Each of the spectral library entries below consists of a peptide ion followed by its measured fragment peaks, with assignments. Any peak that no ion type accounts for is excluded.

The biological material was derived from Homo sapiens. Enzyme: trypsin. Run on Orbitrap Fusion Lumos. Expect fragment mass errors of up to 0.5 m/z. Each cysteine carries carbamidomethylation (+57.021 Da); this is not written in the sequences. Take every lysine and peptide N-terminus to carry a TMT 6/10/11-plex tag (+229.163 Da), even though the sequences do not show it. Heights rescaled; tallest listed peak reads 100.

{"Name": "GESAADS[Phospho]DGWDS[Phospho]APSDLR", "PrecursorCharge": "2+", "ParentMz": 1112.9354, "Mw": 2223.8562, "MZ": [416.4,574.3,587.3,658.3,727.5,742.4,760.4,825.5,829.5,842.6,944.5,1024.2,1042.3,1085.6,1183.5,1184.7,1302.5,1367.5,1465.6,1469.5,1540.5], "ab": [18.6,27.4,66.0,59.7,59.5,16.6,100.0,54.3,30.6,20.4,77.8,61.1,67.3,86.9,74.5,7.6,26.6,12.4,20.2,18.4,72.2], "label": ["b2","b4","y5","y6","y7-98","b6-18","b6","y7","b7-98","y8-98","b8-98","b8-18","b8","y10-98","y10","y10 M+1","b11-98","y12-98","y12","b12-98","b13-98"]}
Confidence in the match: secure, 98%

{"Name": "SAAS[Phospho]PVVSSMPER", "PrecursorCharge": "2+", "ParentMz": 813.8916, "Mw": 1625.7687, "MZ": [289.1,317.3,360.2,384.2,388.2,401.3,431.4,459.3,528.3,532.3,619.3,625.3,688.5,706.4,724.5,823.6,910.6,921.5,983.6,997.6,1001.5,1002.5,1070.5,1128.5,1141.6,1150.4,1208.6,1212.6,1354.6,1452.7], "ab": [2.4,7.7,3.4,8.4,8.9,9.9,1.6,10.1,100.0,6.3,6.2,3.4,3.0,28.1,14.8,10.4,3.3,13.3,4.4,5.2,96.8,5.5,11.0,11.9,8.6,4.2,5.8,10.5,6.9,2.6], "label": ["a1","b1","a2","y3-17","b2","y3","a3","b3","b4-98","y4","y5","b5-98","y6-18","y6","b6-98","b7-98","b8-98","b7","y9-18","b9-98","y9","y9 M+1","y10-98","b10-98","y11-98","y10-18","b10-18","y12-98","b12-98","b12"]}
Confidence in the match: secure, 99%